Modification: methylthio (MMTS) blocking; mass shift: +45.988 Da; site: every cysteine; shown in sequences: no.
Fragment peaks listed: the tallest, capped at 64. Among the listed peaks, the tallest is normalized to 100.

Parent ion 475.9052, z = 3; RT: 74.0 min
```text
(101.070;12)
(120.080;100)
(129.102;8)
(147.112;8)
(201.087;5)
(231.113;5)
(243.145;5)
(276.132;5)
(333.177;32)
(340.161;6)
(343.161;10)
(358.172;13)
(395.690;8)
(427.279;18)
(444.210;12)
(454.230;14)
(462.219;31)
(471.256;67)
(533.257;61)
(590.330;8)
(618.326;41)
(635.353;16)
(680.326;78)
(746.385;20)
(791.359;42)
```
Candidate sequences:
1. KNDLFQFAEGEK | high
PTMs: none
From protein: Uncharacterized protein (POCTA_138.1.T0090058, A0A8S1SCR8)
Peak labels:
ion	m/z
y1	147.112
y3	333.177
y4	462.219
y5	533.257
y6	680.326
b2	243.145
b3	358.172
b4	471.256
b5	618.326
b6	746.385
y1-H2O	129.102
y4-H2O	444.210
y7-NH3	791.359
y7-H2O^2	395.690
b3-H2O	340.161
b4-NH3	454.230
a5	590.330
internal AE	201.087
internal FQ	276.132
internal NDL	343.161
Imm-Q	101.070
Imm-F	120.080

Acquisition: The sample was digested using trypsin. Mass spectrometer used: LTQ Orbitrap Elite.